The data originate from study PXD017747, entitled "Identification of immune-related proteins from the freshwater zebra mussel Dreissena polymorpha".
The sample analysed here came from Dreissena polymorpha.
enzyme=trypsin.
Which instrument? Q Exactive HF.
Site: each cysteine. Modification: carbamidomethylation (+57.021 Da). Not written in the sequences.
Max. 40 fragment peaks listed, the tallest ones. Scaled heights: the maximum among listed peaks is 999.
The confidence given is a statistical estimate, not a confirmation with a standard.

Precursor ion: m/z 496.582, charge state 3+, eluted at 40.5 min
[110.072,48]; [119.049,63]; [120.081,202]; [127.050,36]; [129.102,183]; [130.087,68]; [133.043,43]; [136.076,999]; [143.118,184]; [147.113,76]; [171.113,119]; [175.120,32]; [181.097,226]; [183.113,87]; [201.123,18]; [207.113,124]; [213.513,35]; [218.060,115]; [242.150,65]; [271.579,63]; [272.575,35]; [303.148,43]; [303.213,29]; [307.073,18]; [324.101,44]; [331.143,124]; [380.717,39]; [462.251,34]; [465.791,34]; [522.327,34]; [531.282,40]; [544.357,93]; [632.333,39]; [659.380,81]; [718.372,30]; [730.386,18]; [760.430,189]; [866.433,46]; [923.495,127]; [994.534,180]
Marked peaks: no assignments
Putative peptide: unknown
Precursor neutral mass: 1486.724 Da